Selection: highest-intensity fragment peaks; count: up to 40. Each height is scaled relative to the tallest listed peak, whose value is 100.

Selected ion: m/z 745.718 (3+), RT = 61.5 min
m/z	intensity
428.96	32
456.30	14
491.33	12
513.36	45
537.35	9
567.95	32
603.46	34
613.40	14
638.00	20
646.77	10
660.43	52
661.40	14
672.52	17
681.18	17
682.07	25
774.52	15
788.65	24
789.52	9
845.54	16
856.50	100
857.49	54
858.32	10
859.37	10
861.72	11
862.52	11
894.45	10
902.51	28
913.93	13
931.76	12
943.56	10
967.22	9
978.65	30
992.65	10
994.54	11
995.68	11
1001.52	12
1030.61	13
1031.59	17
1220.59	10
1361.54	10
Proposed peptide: SSGAAYENIQLASSPVFGPALR
ID confidence: fairly high
Close rivals: none close
Mods: none; Chemical formula: C99H155N27O32; Bonds covered: 10 of 21; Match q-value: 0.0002; From protein: Uncharacterized protein (TCDM_08541, V5BGQ4); Position in protein: 76-97; Precursor neutral mass: 2234.132 Da; Residues whose order the peaks leave open: S1-A4, E7-L11, P15-V16, P19-R22
Assignments:
428.96	y8++
456.30	y4
513.36	y5
537.35	b6
567.95	b11++
603.46	b12++
638.00	b13-H2O++
646.77	b13++
660.43	y6
661.40	y6 iso1
788.65	b16++
856.50	y8
857.49	y8 iso1
931.76	y17++
943.56	y9
967.22	y18++
1030.61	y10

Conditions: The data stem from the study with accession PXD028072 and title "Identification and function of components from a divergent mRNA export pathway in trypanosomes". The sample derives from Trypanosoma cruzi Dm28c. Sample details: strain: Dm28c; genotype: wild type. Protein digestion was performed with trypsin. Spectra from LTQ Orbitrap XL ETD. Fragment masses are of low resolution, good to about 0.5 m/z.